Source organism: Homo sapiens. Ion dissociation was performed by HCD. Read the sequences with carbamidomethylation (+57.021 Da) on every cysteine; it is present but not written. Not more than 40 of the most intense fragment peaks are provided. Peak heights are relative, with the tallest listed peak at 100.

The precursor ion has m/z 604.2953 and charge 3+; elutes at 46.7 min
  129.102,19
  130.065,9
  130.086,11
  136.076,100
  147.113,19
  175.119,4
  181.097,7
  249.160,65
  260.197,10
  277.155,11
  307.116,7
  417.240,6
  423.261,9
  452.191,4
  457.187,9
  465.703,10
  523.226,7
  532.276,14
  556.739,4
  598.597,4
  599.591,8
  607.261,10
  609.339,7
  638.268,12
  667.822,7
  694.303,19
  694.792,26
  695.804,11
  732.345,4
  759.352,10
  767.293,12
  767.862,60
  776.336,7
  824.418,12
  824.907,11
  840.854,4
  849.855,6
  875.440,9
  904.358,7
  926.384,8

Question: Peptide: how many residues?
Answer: It has 14 residues.

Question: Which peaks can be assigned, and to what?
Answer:
  147.113 y1 +K
  260.197 y2 +L
  423.261 y3 +Y
  609.339 y4 +W
  875.440 y6 +HE
  667.822 y10^2
  732.345 y11^2 +E
  767.862 y12^2 +A
  277.155 b2 +YL
  776.336 b12^2
  129.102 y1-18
  130.086 y1-17
  759.352 y12-17^2
  249.160 a2
  452.191 AENH internal
  136.076 immonium Y

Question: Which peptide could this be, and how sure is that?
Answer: {"YLAENHAHHEWYLK": "99%"}

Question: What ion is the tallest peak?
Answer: m/z 136.076 is identified as immonium Y, representing the immonium ion of tyrosine.

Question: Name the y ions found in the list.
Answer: y1, y2, y3, y4, y6, y10, y11 and y12.

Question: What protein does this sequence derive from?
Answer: Vacuolar protein sorting-associated protein 11 homolog (VPS11, Q9H270), residues 504 to 517.

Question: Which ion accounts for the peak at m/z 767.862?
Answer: Ion y12^2 is the peak at m/z 767.862: the last 12 residues (AENHAHHEWYLK), charge 2+.